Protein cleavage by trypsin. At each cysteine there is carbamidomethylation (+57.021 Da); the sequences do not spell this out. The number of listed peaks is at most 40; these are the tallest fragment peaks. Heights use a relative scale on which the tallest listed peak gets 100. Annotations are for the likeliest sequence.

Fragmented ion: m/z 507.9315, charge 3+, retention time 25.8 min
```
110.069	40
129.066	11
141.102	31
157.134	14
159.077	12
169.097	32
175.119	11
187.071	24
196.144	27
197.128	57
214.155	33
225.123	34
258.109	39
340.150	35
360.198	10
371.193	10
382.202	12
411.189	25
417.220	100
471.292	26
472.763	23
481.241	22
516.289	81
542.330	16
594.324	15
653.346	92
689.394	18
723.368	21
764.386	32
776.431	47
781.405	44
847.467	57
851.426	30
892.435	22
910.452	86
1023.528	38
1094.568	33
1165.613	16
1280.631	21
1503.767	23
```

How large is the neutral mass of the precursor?
The value is 1520.773 Da, the product of (m/z − 1.00728) and 3.

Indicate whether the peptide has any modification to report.
No modification to report.

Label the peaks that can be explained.
110.069 (immonium H), 159.077 (internal-DA-CO), 175.119 (y1), 187.071 (internal-DA), 214.155 (a2), 225.123 (b2-NH3), 258.109 (internal-EQ), 340.150 (b3-NH3), 360.198 (y3), 371.193 (internal-IEQ), 411.189 (b4-NH3), 417.220 (y4), 481.241 (b5-H2O), 516.289 (y5), 594.324 (b6-H2O), 653.346 (y6), 723.368 (b7-H2O), 764.386 (y7-NH3), 781.405 (y7), 851.426 (b8-H2O), 892.435 (y8-H2O), 910.452 (y8), 1023.528 (y9), 1094.568 (y10), 1165.613 (y11), 1280.631 (y12)

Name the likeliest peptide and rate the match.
{"QLDAAIEQHVGGQR": 0.99}
Looks chimeric with: APASFAPQVK (2+), giving 169.097 (b2), 471.292 (y4), 542.330 (y5), 689.394 (y6), 776.431 (y7), 847.467 (y8)